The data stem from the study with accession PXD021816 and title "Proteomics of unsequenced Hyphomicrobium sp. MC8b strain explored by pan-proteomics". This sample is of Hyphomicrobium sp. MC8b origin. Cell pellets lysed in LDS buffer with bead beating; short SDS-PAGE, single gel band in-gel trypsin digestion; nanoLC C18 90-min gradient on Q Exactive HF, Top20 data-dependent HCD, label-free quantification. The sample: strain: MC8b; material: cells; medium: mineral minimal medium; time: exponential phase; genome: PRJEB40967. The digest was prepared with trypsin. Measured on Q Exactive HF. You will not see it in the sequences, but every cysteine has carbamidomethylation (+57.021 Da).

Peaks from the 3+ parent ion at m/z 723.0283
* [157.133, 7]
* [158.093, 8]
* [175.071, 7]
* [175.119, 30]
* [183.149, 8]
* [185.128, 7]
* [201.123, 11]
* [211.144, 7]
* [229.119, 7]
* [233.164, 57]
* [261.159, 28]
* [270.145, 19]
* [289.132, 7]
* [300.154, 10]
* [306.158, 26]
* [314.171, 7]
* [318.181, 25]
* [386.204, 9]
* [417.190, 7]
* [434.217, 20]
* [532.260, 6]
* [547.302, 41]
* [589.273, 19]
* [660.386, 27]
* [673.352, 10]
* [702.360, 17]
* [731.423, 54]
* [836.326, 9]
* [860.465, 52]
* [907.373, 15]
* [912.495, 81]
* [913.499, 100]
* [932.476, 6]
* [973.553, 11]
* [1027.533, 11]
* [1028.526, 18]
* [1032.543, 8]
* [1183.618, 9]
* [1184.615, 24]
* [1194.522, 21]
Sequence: SSIADKAYENDLEALLQMR (confident)
Molecular formula: C92H151N25O33S
Bonds covered: 10 of 18
Protein match: Propionyl-CoA carboxylase beta chain (SAMN04488557_1583, A0A1I7NCN1)
Location: 221-239
Labelled peaks:
* 175.119 = y(1)
* 306.158 = y(2)
* 434.217 = y(3)
* 547.302 = y(4)
* 660.386 = y(5)
* 731.423 = y(6)
* 860.465 = y(7)
* 973.553 = y(8)
* 175.071 = b(2)
* 673.352 = b(7)
* 1194.522 = b(11)
* 158.093 = y(1)-NH3
* 289.132 = y(2)-NH3
* 417.190 = y(3)-NH3
* 1184.615 = y(10)-H2O
* 270.145 = b(3)-H2O
* 157.133 = internal-IA-CO
* 185.128 = internal-IA
* 201.123 = internal-SI
* 229.119 = internal-DL
* 300.154 = internal-IAD
* 314.171 = internal-LEA
* 386.204 = internal-ADKA